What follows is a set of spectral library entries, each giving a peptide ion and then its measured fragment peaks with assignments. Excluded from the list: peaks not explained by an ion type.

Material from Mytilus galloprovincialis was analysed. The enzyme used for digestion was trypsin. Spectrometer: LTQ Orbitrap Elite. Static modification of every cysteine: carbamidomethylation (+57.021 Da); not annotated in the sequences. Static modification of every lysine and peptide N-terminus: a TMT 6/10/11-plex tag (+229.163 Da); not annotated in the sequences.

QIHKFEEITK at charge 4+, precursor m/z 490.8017
102.0549,17 [E immonium]
110.0714,416 [H immonium]
120.0808,97 [F immonium]
230.1704,999 [cleaved tag]
358.2290,328 [b1]
376.2761,292 [y1]
414.5854,17 [b6+++]
443.3185,57 [a2]
459.3111,22 [y2-H2O]
471.3129,381 [b2]
477.3230,447 [y2]
580.3766,200 [a3]
590.4081,110 [y3]
608.3741,264 [b3]
621.3748,62 [b6++]
676.9066,13 [y7++]
701.4360,14 [y4-H2O]
719.4491,78 [y4]
763.4145,25 [int KFEE]
848.4875,27 [y5]
937.6321,42 [a4]
965.6292,205 [b4]
1342.7859,67 [a7]
1370.7742,46 [b7]
Estimated probability: 99%